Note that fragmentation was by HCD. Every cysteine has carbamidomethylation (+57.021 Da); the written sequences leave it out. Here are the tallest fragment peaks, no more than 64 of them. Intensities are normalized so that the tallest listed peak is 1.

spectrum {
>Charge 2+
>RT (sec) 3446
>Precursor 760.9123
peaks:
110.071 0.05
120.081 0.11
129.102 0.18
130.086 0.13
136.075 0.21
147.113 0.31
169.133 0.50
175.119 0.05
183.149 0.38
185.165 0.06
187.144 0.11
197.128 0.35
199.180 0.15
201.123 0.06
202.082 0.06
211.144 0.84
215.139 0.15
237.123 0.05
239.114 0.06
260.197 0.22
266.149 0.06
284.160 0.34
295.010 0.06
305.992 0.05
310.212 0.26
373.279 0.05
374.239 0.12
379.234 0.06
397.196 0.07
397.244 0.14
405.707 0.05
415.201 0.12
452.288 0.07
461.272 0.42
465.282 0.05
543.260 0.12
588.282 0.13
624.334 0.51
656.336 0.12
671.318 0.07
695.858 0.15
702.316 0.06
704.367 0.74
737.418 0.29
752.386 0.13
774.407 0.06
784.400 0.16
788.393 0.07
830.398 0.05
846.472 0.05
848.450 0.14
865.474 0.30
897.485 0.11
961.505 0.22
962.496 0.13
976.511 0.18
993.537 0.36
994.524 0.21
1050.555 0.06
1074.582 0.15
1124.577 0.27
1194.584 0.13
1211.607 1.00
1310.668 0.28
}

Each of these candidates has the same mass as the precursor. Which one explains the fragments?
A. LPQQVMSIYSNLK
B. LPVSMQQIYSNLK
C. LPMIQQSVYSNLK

B.

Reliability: firm
Peak labels: 147.113 is y1, 260.197 is y2, 374.239 is y3, 461.272 is y4, 624.334 is y5, 737.418 is y6, 865.474 is y7, 993.537 is y8, 1124.577 is y9, 1211.607 is y10, 1310.668 is y11, 704.367 is y12^2, 211.144 is b2, 310.212 is b3, 397.244 is b4, 656.336 is b6, 784.400 is b7, 897.485 is b8, 129.102 is y1-H2O, 130.086 is y1-NH3, 848.450 is y7-NH3, 976.511 is y8-NH3, 1194.584 is y10-NH3, 695.858 is y12-NH3^2, 379.234 is b4-H2O, 183.149 is a2, 169.133 is internal PV-CO, 197.128 is internal PV, 202.082 is internal SN, 266.149 is internal PVS-H2O, 284.160 is internal PVS, 415.201 is internal PVSM, 543.260 is internal PVSMQ, 671.318 is internal PVSMQQ, 136.075 is immonium Y